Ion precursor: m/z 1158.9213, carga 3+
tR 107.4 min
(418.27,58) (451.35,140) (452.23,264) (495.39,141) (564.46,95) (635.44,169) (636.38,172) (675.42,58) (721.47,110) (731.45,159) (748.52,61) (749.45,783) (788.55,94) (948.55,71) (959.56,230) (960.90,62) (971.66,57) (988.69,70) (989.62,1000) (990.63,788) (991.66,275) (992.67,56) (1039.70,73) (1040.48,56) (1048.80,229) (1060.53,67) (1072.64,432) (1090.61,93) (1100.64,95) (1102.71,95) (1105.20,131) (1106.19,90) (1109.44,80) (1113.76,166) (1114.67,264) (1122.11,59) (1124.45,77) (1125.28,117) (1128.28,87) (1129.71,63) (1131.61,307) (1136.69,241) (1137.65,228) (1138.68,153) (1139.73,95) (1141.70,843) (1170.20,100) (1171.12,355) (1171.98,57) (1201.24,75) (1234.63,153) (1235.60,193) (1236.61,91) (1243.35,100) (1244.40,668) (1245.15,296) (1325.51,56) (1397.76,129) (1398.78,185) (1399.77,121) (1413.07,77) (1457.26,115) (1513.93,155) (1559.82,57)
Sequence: (tmtpro)-IEQLC(cam)SGAAYC(cam)QFM(ox)DMLFPGSIALK(tmtpro)
Assignment confidence: 0.65
Alternative assignments: (tmtpro)-IEQLC(cam)SGAAYC(cam)QFMDM(ox)LFPGSIALK(tmtpro), probability 0.35
Source protein: Microtubule-associated protein RP/EB family member 1 (MAPRE1, Q15691) | Species: Homo sapiens
Fragment annotation, assuming the first:
m/z 418.27: b1
m/z 451.35: y1
m/z 495.39: y7^2
m/z 564.46: y2
m/z 635.44: y3
m/z 675.42: b3
m/z 731.45: y4-NH3
m/z 748.52: y4
m/z 788.55: b4
m/z 948.55: b5
m/z 959.56: y14^2
m/z 971.66: y7-H2O
m/z 989.62: y7
m/z 1113.76: b16^2
m/z 1136.69: y8
m/z 1170.20: b17^2
m/z 1234.63: b9
m/z 1397.76: b10

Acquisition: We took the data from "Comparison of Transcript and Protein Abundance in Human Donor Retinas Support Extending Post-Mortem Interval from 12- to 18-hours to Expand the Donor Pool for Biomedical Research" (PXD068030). The sample was taken from Homo sapiens. Recorded for this sample: material: retina (macular punch inferior to fovea); mixed in multiplex: post-mortem interval 12 h and 18 h, 7 donors; fraction: high pH fraction 35% acetonitrile. The peptides come from proteins digested with trypsin. The fragmentation method was CID, and the measurements were made on Orbitrap Eclipse. Fragments were measured at unit resolution, so match them within 0.5 m/z.